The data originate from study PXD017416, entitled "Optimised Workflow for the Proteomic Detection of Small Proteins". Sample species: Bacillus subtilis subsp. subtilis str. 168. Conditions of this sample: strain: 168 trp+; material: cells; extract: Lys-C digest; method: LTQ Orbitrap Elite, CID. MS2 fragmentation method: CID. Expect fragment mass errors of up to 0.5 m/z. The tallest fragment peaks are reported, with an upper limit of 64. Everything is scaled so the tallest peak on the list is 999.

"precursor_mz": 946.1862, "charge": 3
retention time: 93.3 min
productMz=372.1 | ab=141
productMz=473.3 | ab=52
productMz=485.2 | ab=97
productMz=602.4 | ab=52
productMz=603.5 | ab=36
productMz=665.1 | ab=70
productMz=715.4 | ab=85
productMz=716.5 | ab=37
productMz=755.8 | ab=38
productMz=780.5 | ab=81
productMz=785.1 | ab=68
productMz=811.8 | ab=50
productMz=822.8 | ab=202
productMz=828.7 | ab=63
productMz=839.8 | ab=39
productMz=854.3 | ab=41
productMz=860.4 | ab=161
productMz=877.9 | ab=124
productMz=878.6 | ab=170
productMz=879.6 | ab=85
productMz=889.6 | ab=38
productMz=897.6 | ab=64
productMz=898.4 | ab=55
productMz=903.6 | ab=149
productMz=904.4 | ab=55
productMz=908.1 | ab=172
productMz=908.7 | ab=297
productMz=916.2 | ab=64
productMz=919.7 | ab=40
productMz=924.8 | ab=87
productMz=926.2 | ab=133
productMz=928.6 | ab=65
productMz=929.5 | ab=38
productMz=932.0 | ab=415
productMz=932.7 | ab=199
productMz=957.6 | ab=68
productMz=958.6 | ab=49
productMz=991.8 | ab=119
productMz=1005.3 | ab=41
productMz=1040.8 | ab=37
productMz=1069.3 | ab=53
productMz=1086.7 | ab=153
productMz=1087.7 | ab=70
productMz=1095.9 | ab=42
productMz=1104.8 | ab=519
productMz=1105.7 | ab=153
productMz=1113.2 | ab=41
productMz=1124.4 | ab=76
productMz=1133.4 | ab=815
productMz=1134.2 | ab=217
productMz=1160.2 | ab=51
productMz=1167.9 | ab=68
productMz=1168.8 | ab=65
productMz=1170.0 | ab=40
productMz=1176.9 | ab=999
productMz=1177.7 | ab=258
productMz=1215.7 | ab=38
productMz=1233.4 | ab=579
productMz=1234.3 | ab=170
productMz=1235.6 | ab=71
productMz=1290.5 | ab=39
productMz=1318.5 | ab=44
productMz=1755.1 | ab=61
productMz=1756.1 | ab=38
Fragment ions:
473.3 → y4
602.4 → y5 +E
715.4 → y6 +I
828.7 → y7 +L
957.6 → y8 +E
1086.7 → y9 +E
1755.1 → y15
877.9 → y15(2+)
991.8 → y17(2+) +VK
1104.8 → y19(2+) +PE
1133.4 → y20(2+) +G
755.8 → y20(3+)
1176.9 → y21(2+) +S
1233.4 → y22(2+) +L
822.8 → y22(3+)
860.4 → y23(3+) +L
1318.5 → y24(2+) +G
908.1 → y25(3+) +S
372.1 → b4
485.2 → b5 +L
811.8 → b16(2+)
716.5 → y6 iso1
958.6 → y8 iso1
1087.7 → y9 iso1
1756.1 → y15 iso1
Call: [Carbamyl]-ASGLLSGPEVKPVTENKEELIEAVRK
Posterior probability: 80%
Runners-up: another sequence or form (prob. 20%)
Measured neutral mass: 2835.537 Da